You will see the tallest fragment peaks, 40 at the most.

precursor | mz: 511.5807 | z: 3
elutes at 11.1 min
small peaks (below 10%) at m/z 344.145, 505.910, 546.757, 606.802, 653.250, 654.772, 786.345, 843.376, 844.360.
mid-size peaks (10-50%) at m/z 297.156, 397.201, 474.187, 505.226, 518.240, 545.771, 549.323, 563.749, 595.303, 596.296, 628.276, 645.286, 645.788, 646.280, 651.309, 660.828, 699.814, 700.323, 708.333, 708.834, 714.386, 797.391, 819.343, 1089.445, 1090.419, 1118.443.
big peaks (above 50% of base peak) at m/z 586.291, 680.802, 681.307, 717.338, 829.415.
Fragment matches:
y5	586.291
y6	714.386
y7	829.415
y9(2+)	545.771
y10(2+)	595.303
y10(3+)	397.201
y12(2+)	717.338
b3	344.145
b7	819.343
y11-NH3(2+)	651.309
y12-H2O(2+)	708.333
y12-NH3(2+)	708.834
prec-NH3(3+)	505.910
What it could be:
#1 VN[+0.9840]EVNFDKPENAR (98%)
Modified residues: deamidation on N2
Elemental formula: C65H101N19O24
Intensity explained: 41%
Bond coverage: 6 of 12
Protein: Transcription termination factor Rho (rho, P0AG32)
Protein positions: 116-128
Protein's organism: Escherichia coli
Measured neutral mass: 1531.720 Da
Order taken from the database: N2-E3, N5-F6, P9-R13

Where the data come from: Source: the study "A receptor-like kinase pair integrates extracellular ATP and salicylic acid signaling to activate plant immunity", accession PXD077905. The sample was sourced from Escherichia coli. Sample details: material: recombinant protein gel band from in vitro kinase reaction; extract: in-gel trypsin digest. Proteolysis was carried out with trypsin. Note that the instrument was timsTOF Pro 2.